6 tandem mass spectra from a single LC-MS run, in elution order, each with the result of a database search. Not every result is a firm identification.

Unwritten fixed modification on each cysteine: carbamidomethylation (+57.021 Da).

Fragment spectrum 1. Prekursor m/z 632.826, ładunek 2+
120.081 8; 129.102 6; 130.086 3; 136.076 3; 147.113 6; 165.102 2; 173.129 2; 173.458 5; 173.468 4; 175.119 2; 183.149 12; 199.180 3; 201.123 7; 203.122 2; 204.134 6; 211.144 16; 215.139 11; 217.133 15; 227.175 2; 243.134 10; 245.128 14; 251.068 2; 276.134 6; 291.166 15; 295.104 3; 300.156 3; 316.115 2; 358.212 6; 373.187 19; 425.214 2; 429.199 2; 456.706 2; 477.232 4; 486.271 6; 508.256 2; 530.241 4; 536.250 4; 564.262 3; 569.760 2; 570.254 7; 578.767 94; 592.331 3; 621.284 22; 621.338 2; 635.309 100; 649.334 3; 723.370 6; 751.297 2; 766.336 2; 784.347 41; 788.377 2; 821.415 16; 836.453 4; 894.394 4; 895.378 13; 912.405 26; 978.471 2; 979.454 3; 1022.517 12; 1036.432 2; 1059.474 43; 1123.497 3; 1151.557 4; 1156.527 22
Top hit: IEGEIMSTGTVK
Certainty: very likely, 90%
Modifications: none
Calculated monoisotopic mass: 1263.6381 Da
Explained intensity: 11%
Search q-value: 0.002
Neutral mass: 1263.637 Da
Ion assignments: 1022.52 is y10, 215.14 is a2, 243.13 is b2, 723.37 is y7, 129.10 is y1-H2O, 147.11 is y1, 836.45 is y8, 1151.56 is y11, 300.16 is b3, 592.33 is y6, 130.09 is y1-NH3, 429.20 is b4

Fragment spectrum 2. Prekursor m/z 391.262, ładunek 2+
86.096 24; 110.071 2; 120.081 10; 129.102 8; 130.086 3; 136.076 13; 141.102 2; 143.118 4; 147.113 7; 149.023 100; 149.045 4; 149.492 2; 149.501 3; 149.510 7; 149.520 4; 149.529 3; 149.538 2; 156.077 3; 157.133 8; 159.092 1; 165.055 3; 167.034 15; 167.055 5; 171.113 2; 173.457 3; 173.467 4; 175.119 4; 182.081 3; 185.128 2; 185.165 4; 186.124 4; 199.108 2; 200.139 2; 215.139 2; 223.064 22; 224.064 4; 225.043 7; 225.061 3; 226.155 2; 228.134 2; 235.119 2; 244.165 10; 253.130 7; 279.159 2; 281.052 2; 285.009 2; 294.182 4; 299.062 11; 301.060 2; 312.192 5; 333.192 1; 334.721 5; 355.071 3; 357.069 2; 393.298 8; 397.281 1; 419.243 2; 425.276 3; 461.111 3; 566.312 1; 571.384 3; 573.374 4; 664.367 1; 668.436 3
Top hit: IPTLIPK
Certainty: very likely, 85%
Modifications: none
Calculated monoisotopic mass: 780.5109 Da
Explained intensity: 20%
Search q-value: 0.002
Neutral mass: 780.509 Da
Ion assignments: 86.10 is Imm-L/I, 244.17 is y2, 129.10 is y1-H2O, 147.11 is y1, 312.19 is b3, 334.72 is y6(2+), 294.18 is b3-H2O, 668.44 is y6, 571.38 is y5, 425.28 is b4, 130.09 is y1-NH3, 226.16 is y2-H2O, 397.28 is a4

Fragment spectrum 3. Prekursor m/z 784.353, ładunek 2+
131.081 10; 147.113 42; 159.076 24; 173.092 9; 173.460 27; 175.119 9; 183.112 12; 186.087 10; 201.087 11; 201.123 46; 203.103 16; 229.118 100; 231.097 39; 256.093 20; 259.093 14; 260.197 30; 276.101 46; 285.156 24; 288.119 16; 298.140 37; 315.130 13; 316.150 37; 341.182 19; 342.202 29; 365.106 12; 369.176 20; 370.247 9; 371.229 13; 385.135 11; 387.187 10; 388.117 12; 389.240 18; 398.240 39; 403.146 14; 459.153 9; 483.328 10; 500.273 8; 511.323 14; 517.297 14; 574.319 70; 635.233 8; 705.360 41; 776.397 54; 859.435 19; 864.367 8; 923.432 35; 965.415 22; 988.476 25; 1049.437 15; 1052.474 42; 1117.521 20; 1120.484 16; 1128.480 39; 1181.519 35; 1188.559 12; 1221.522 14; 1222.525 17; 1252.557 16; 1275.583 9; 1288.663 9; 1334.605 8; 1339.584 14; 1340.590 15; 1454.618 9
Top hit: TEITASDIDEAEDR picked at isotope +3
Certainty: likely, 65%
Neutral mass: 1566.691 Da (M+3 peak)
Ion assignments: 231.10 is b2, 1222.53 is y11 iso1, 203.10 is a2, 1120.48 is y10, 1049.44 is y9, 1221.52 is y11, 175.12 is y1, 1334.61 is y12

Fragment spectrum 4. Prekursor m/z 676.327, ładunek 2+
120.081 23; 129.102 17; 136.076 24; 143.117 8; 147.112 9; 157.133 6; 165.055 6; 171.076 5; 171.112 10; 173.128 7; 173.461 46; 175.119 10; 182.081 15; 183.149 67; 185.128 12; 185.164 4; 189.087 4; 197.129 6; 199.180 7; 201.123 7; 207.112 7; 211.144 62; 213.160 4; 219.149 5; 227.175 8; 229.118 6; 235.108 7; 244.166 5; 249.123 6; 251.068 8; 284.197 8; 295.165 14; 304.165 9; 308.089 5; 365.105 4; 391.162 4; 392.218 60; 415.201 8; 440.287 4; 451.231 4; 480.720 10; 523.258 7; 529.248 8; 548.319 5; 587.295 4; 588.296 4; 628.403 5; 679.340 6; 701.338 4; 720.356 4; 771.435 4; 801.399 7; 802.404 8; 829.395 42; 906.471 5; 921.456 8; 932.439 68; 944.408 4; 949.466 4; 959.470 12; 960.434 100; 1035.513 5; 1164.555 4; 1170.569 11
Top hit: RPGFEGGQMPLY
Certainty: near certain, 99%
Modifications: none
Calculated monoisotopic mass: 1350.6391 Da
Explained intensity: 47%
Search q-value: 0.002
Neutral mass: 1350.639 Da
Cleavage: one end was not made by the enzyme
Ion assignments: 960.43 is b9, 932.44 is a9, 392.22 is y3, 829.40 is b8, 136.08 is Imm-Y, 120.08 is Imm-F, 182.08 is y1, 295.17 is y2, 1170.57 is b11, 480.72 is b9(2+), 529.25 is b10(2+), 415.20 is b8(2+), 523.26 is y4, 801.40 is a8, 391.16 is internal GFEG, 587.30 is b5, 701.34 is b7

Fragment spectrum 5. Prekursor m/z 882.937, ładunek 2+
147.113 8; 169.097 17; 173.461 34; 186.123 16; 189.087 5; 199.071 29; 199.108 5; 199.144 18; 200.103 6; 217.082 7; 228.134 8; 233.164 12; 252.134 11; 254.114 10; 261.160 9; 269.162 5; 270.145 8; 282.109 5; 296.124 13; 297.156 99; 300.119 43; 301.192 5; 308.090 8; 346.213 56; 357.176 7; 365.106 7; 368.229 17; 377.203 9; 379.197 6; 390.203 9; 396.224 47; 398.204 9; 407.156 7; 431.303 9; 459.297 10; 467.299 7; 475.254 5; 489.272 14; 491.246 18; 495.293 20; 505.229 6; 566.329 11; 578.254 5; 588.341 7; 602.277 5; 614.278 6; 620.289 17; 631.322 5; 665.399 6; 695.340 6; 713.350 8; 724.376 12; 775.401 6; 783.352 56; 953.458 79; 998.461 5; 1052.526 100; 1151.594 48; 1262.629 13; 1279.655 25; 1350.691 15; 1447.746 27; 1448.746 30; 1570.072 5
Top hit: DTTPAQVIAVYN[Deamidated]NTEK
Certainty: likely, 65%
Not ruled out: DTTPAQIVAVYN[Deamidated]NTEK, long shot, 10%
The peaks leave doubt about the order of one residue pair.
Neutral mass: 1763.859 Da
Ion assignments (top candidate): 1052.53 is y9, 297.16 is internal PAQ, 1151.59 is y10, 396.22 is internal PAQV, 300.12 is b3-H2O, 1448.75 is y13 iso1, 199.07 is b2-H2O, 1447.75 is y13, 1279.66 is y11, 491.25 is y4, 1350.69 is y12, 1262.63 is y11-NH3, 724.38 is y13(2+), 252.13 is internal TPA-H2O, 398.20 is internal TPAQ, 377.20 is y3, 147.11 is y1, 270.15 is internal TPA, 713.35 is b7, 217.08 is b2, 695.34 is b7-H2O, 614.28 is b6, 631.32 is y11-H2O(2+), 189.09 is a2

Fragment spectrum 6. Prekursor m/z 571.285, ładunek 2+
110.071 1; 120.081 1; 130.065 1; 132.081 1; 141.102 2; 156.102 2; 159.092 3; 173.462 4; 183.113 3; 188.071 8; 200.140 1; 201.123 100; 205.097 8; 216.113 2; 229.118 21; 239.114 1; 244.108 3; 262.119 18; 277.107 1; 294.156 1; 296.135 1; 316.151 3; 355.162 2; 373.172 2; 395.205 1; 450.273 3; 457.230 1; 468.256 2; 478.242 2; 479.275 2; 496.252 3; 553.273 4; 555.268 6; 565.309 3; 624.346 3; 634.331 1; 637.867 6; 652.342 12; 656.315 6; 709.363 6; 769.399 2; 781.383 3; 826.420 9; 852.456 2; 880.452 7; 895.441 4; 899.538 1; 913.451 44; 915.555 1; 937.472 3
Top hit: DISGLTHGVGW
Certainty: near certain, 99%
Modifications: none
Calculated monoisotopic mass: 1140.5564 Da
Explained intensity: 77%
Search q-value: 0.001
Neutral mass: 1140.555 Da
Cleavage: one end was not made by the enzyme
Ion assignments: 201.12 is a2, 913.45 is y9, 229.12 is b2, 262.12 is y2, 826.42 is y8, 205.10 is y1, 880.45 is b9, 656.32 is y6, 555.27 is y5, 895.44 is y9-H2O, 781.38 is b8, 937.47 is b10, 316.15 is b3, 159.09 is Imm-W, 244.11 is y2-H2O, 355.16 is b4-H2O, 769.40 is y7, 852.46 is a9, 373.17 is b4, 457.23 is y9(2+), 395.21 is internal THGV, 239.11 is internal TH, 110.07 is Imm-H, 296.14 is internal THG, 294.16 is internal HGV

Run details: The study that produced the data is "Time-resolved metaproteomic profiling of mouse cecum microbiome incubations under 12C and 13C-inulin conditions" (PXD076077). The proteins had been digested by trypsin. Note that the data were acquired on Orbitrap Fusion with HCD fragmentation.